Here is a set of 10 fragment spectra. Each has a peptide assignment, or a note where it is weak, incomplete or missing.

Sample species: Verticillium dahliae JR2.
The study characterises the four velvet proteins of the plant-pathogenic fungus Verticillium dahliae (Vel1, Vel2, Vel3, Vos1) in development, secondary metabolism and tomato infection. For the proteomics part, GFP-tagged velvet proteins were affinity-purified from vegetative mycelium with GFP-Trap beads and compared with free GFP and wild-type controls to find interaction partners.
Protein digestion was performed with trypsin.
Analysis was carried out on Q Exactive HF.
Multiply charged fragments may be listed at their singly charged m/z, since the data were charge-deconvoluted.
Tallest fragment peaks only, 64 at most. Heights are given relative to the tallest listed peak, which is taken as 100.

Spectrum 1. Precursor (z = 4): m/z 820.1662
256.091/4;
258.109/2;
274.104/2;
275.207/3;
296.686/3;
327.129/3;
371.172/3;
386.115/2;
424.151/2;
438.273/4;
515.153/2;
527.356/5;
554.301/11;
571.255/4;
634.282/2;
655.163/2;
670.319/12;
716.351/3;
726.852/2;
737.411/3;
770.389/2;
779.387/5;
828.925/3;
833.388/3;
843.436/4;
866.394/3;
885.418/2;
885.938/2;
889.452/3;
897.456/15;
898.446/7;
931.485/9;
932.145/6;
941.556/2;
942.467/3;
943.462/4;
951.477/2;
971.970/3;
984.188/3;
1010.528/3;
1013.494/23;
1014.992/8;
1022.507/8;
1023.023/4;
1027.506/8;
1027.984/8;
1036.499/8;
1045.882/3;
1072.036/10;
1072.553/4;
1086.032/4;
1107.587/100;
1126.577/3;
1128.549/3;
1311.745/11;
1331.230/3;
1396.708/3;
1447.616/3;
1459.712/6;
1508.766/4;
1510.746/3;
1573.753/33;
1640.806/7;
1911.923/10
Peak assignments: y2 275.207 | y3 438.273 | y6 737.411 | y7 897.456 | y8 1010.528 | y9 1107.587 | y9++ 554.301 | y13 1508.766 | y29+++ 1045.882 | b15 1459.712 | b16 1573.753 | PIC[Carbamidomethyl] internal 371.172 | PIC[Carbamidomethyl]AE internal 571.255 | PIC[Carbamidomethyl]AEV internal 670.319
Proposed sequence: AAADSAPEANLLIIANPVNSTVPIC[Carbamidomethyl]AEVYKK + a calcium ion in place of two protons (+37.947 Da) (site open) - 40%

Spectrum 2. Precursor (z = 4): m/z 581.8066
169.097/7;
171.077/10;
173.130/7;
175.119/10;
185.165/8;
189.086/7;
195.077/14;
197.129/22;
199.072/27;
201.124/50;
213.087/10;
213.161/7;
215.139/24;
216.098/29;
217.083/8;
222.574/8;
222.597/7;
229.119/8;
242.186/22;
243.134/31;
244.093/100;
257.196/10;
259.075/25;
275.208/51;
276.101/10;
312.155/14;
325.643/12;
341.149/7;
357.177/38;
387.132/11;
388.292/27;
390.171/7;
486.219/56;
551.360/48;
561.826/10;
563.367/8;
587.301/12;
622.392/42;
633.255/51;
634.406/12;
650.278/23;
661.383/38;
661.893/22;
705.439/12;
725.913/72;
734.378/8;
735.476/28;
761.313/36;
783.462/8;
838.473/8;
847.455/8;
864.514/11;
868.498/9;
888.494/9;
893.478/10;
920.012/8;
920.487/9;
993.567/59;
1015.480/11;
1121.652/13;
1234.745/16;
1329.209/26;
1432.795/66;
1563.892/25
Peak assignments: y2 275.208 | y3 388.292 | y4 551.360 | y5 622.392 | y6 735.476 | y7 864.514 | y8 993.567 | y9 1121.652 | y10 1234.745 | y11++ 661.383 | y12++ 725.913 | y13 1563.892 | y15++ 920.012 | b2 244.093 | b3 357.177 | b4 486.219 | b5 633.255 | b6 761.313 | y2-H2O 257.196 | y12-H2O 1432.795 | a2 216.098 | SL-CO internal 173.130 | ES-CO internal 189.086 | ES-H2O internal 199.072 | SL internal 201.124 | LE-CO internal 215.139 | ES internal 217.083 | DL internal 229.119 | LK internal 242.186 | LE internal 243.134 | M[Oxidation]Q internal 276.101 | LEM[Oxidation] internal 390.171
Proposed sequence: [Carbamidomethyl]-ADLEM[Oxidation]QIESLKEELAYLKK - 75%

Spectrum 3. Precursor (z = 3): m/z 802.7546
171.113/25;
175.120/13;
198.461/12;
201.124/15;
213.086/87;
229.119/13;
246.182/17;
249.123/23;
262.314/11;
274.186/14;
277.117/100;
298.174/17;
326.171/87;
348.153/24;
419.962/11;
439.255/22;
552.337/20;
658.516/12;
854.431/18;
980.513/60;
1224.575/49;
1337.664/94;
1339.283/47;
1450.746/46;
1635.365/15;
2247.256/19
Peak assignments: y2 246.182 | y8 980.513 | y10 1224.575 | y11 1337.664 | y12 1450.746 | b2 171.113 | y5-NH3++ 326.171 | DI-CO internal 201.124 | PD internal 213.086 | DI internal 229.119 | FE-CO internal 249.123 | FE internal 277.117 | FEA internal 348.153 | PDIL internal 439.255 | PDILL internal 552.337
Proposed sequence: AVFEAPDILLLDEPTNH[Carbamidomethyl]LDVK - 30%; or AVFEAPDILLLDEPTNHLD[Carbamidomethyl]VK - 5%

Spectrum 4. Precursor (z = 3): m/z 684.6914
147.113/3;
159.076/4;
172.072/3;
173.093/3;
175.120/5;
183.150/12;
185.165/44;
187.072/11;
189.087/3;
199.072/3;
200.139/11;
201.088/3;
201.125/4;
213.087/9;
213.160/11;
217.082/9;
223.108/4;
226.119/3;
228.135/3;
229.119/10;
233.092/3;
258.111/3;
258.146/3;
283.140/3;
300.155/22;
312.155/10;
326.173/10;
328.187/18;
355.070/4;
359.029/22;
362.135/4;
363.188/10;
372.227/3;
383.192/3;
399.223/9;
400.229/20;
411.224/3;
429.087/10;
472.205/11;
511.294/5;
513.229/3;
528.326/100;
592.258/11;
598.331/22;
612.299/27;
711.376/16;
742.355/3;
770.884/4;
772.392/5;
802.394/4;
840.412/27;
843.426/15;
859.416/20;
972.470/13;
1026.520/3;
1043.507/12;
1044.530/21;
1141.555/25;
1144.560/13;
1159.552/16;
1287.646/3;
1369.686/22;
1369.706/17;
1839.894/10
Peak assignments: y1 147.113 | y3 363.188 | y5 592.258 | y7 802.394 | y8 859.416 | y10 1044.530 | y11 1159.552 | y13 1369.706 | y15++ 770.884 | y18 1839.894 | b2 213.160 | b3 328.187 | b4 399.223 | y2-H2O 258.146 | y3-H2O++ 173.093 | y10-H2O 1026.520 | y11-H2O 1141.555 | a2 185.165 | IDA internal 300.155 | PID internal 326.173 | PIDG internal 383.192
Proposed sequence: VIDALGNPIDGKGPLNN[Deamidated]SEK - 65%; or VIDALGNPIDGKGPLN[Deamidated]NSEK - 35%

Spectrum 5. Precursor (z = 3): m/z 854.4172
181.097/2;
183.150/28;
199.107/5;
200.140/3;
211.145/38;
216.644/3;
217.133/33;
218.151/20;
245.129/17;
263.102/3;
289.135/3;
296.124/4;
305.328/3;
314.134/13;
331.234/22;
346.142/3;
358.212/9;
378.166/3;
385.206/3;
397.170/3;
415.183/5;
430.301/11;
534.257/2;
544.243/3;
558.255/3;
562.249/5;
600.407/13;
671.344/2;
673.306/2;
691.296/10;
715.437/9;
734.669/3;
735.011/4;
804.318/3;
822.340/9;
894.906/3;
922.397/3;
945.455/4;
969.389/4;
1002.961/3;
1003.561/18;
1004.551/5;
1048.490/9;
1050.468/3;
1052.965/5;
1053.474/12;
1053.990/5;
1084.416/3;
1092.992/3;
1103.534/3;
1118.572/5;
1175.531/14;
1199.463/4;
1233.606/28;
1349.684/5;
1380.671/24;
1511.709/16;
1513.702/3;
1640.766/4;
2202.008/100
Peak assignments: y2 218.151 | y3 331.234 | y4 430.301 | y6 600.407 | y7 715.437 | y9 1003.561 | y10 1118.572 | y11 1233.606 | y12 1380.671 | y13 1511.709 | y14 1640.766 | y18++ 1052.965 | y19 2202.008 | y19+++ 734.669 | b2 211.145 | b3 358.212 | b6 671.344 | b9 1048.490 | y2-H2O 200.140 | y19-NH3++ 1092.992 | a2 183.150 | PT-H2O internal 181.097 | PT internal 199.107 | PF-CO internal 217.133 | PF internal 245.129 | FD internal 263.102 | C[Carbamidomethyl]K internal 289.135 | PTD-H2O internal 296.124 | PTD internal 314.134 | TFE internal 378.166 | DGLV internal 385.206 | PTDT internal 415.183 | PFPTD internal 558.255 | PTDTF internal 562.249 | PTDTFE internal 691.296 | y18++ isotope 1053.474
Proposed sequence: LPFPTDTFEMFDDC[Carbamidomethyl]KDGLVLAK via the M+2 peak - 90%
Order not shown by the fragments: L1-P2, T5-D6, T7-F8, C14-K15, G17-L18, A21-K22

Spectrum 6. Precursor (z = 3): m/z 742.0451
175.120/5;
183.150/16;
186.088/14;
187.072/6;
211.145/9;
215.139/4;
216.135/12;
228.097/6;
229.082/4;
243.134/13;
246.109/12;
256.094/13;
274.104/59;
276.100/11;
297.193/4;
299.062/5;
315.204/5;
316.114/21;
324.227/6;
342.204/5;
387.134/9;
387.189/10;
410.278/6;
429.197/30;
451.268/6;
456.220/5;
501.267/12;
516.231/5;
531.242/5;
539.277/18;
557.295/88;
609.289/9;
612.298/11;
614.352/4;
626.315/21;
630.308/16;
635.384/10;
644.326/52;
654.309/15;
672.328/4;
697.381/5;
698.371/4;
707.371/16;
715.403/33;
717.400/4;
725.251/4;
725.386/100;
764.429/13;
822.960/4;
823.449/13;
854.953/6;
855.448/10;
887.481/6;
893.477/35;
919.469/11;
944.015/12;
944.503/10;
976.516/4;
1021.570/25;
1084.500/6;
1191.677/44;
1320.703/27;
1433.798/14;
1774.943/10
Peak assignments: y1 175.120 | y3 451.268 | y5 635.384 | y6 764.429 | y7 893.477 | y8 1021.570 | y10 1191.677 | y11 1320.703 | y12 1433.798 | y12++ 717.400 | y14++ 854.953 | y15++ 919.469 | b2 274.104 | b3 387.189 | b4 516.231 | y15-CH4SO++ 887.481 | b2-H2O 256.094 | a2 246.109 | y14++ isotope 855.448
Proposed sequence: [Carbamidomethyl]-TDLEM[Oxidation]QIEGLKEELAYLR - 65%; or TD[Carbamidomethyl]LEM[Oxidation]QIEGLKEELAYLR - 10%

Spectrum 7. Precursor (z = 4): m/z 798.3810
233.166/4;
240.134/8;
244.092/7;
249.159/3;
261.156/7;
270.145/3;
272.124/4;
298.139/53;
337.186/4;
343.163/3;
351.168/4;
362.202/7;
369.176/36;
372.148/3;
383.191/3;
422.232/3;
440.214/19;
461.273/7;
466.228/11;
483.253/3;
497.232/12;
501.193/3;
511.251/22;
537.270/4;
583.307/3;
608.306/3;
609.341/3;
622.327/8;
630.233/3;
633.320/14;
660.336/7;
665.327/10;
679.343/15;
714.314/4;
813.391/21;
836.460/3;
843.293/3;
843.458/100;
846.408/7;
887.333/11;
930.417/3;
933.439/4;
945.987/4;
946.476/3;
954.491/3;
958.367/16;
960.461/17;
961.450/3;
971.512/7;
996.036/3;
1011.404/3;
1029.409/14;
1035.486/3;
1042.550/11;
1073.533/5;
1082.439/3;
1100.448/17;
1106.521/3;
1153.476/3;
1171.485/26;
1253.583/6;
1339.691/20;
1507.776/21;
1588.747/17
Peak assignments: y2 261.156 | y3 362.202 | y4 461.273 | y6 633.320 | y8 843.458 | y8++ 422.232 | y9 971.512 | y10 1042.550 | y13 1339.691 | y15 1507.776 | b3 244.092 | b4 372.148 | b5 501.193 | b6 630.233 | b9 887.333 | b10 958.367 | b11 1029.409 | b12 1100.448 | b13 1171.485 | y9-NH3 954.491 | b11-H2O 1011.404 | b12-H2O 1082.439 | b13-H2O 1153.476 | AAP internal 240.134 | AEA internal 272.124 | PAE internal 298.139 | APAP internal 337.186 | AEAA internal 343.163 | APAE internal 369.176 | PLGD internal 383.191 | PAEAA internal 440.214 | PAPAE internal 466.228 | PAEAQ internal 497.232 | PAEAAA internal 511.251 | PLGDVT internal 583.307
Proposed sequence: DGAQEEGAEAAAAPAEAAAPAPAEAQPLGDVTNK via the M+2 peak - 99%
Order not shown by the fragments: D1-A3, G7-E9, P14-A19, P20-A21, P22-E24, P27-L28, G29-D30, N33-K34

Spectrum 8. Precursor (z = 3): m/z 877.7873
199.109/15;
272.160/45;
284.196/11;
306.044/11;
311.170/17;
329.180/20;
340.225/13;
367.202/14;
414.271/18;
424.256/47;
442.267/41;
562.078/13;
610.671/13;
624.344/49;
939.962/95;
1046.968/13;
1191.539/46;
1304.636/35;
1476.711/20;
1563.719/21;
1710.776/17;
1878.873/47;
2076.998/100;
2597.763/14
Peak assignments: y5 624.344 | y9 1191.539 | y10 1304.636 | y12 1476.711 | y13 1563.719 | y16 1878.873 | y16++ 939.962 | y18 2076.998 | b3 272.160 | b5 442.267 | b5-H2O 424.256 | a5 414.271 | PT internal 199.109 | LLG internal 284.196
Proposed sequence: SALLGIPTPAFSTALSW[Dioxidation]FDGYRTK - 35%

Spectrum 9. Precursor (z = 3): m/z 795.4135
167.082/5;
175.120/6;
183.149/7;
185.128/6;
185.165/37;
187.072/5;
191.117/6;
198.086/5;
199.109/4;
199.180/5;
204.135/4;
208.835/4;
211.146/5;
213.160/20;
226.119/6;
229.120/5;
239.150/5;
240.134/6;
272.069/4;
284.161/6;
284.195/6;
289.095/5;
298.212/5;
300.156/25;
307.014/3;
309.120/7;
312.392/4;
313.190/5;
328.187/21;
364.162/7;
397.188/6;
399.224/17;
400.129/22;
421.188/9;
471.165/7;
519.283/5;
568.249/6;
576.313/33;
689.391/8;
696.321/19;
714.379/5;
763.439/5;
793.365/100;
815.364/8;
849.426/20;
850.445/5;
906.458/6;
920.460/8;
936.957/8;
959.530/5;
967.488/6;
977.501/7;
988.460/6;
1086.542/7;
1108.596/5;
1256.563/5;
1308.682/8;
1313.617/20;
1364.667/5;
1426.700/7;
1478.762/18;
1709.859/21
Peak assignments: -
Proposed sequence: no confident match

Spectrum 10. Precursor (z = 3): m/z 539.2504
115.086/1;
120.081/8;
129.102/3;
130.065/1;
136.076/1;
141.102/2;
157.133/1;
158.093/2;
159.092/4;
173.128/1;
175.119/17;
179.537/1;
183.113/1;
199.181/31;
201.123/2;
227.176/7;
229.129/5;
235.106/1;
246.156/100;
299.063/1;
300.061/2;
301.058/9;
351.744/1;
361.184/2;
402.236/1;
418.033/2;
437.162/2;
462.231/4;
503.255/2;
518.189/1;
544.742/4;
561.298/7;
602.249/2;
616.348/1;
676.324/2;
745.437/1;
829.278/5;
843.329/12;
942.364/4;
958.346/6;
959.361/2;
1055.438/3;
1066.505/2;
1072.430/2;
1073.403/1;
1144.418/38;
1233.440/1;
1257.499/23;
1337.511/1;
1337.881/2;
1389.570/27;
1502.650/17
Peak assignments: y1 175.119 | y2 246.156 | y3 361.184 | y4 462.231 | y5 561.298 | y6 676.324 | y9 1066.505 | y10++ 602.249 | y12 1389.570 | y13 1502.650 | b2 227.176 | b9 1055.438 | y1-NH3 158.093 | y2-NH3 229.129 | a2 199.181 | VT-CO internal 173.128 | VT-H2O internal 183.113 | VT internal 201.123 | LADD[Cation:Na] internal 437.162 | F immonium 120.081 | W immonium 159.092
Proposed sequence: ILADDFGWDVTDAR with a sodium ion in place of a proton (+21.982 Da); the site is not settled - 90%